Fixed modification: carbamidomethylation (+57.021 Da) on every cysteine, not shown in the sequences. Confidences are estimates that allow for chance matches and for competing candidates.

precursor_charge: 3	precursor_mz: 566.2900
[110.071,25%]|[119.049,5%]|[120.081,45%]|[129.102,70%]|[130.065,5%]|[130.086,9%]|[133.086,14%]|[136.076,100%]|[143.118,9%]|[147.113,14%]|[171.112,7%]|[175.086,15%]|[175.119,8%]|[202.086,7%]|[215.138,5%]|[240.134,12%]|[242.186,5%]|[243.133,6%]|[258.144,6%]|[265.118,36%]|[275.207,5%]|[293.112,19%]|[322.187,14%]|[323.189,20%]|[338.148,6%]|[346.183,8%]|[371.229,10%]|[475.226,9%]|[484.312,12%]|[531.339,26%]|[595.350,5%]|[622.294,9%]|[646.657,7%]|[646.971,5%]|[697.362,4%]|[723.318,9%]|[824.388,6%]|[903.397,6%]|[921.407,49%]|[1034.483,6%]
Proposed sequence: YEIEKIPTTFENGR (good, 90%)
Modifications: none
Calculated mass: 1695.8468 Da
Precursor mass error: +0.8 ppm
Explained intensity: 41%
Bond coverage: 6 of 13
Source protein: Apolipoprotein D (APOD, P05090)
Location: 47-60
Species: Homo sapiens
Order taken from the database: Y1-E2, I3-P7, N12-G13
Annotation: imm. Y = 136.076, imm. F = 120.081, a2+ = 265.118, b2+ = 293.112, internal IEKI = 484.312, internal IEK = 371.229, y5+ = 622.294, y4+ = 475.226, y1+ = 175.119, y3+ = 346.183, y7+ = 824.388

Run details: Organism: Homo sapiens. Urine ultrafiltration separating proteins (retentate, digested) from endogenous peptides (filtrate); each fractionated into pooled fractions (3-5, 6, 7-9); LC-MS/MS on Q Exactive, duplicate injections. Fragmentation used: HCD.